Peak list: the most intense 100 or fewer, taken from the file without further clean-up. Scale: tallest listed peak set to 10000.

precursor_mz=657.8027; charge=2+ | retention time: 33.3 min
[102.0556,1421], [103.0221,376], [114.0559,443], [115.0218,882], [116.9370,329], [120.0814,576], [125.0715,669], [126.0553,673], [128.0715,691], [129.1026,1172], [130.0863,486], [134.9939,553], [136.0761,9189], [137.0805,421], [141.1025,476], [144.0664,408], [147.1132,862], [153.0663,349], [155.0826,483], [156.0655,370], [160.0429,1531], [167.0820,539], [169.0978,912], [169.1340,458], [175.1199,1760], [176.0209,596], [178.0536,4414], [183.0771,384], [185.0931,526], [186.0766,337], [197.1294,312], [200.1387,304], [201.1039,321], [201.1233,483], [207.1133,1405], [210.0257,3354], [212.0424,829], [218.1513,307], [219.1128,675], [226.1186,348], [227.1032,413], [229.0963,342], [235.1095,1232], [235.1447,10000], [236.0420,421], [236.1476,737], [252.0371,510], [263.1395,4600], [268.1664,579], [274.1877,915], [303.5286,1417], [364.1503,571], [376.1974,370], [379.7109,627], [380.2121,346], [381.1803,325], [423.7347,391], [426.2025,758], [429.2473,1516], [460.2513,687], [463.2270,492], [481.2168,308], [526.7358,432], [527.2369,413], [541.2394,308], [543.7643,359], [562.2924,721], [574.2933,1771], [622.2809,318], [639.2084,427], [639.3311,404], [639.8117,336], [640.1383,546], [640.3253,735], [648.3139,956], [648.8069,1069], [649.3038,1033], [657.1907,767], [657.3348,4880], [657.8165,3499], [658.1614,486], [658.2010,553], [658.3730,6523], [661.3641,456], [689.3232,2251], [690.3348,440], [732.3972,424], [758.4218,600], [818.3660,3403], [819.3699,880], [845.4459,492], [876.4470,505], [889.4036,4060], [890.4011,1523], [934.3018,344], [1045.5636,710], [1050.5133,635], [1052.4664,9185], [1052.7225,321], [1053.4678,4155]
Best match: YVYAEDNGEVR, 0.99
PTMs: none
Molecular formula: C57H83N15O21
Error: +1.6 ppm
Share of listed intensity explained: 49%
Cleavages seen: 8 of 10
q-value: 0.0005
From protein: 2-oxoisovalerate dehydrogenase subunit alpha (KB449_10440, A0ABT6TGF2)
Protein positions: 332-342
Peak annotations:
ion	m/z
y1	175.1199
y2	274.1877
y4	460.2513
y5	574.2933
y6	689.3232
y7	818.3660
y8	889.4036
y9	1052.4664
y9 2+	526.7358
b2	263.1395
b3	426.2025
a2	235.1447
int YA-CO	207.1133
int YA	235.1095
int YAE	364.1503
Imm-E	102.0556
Imm-Y	136.0761
Imm-Y isotope	137.0805
a2 isotope	236.1476
y9 2+ isotope	527.2369
y7 isotope	819.3699
y8 isotope	890.4011
y9 isotope	1053.4678

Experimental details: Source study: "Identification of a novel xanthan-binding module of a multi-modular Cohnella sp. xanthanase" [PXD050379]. Sample species: Cohnella sp. The digestion used trypsin. Mass spectrometer Q Exactive HF, fragmentation HCD.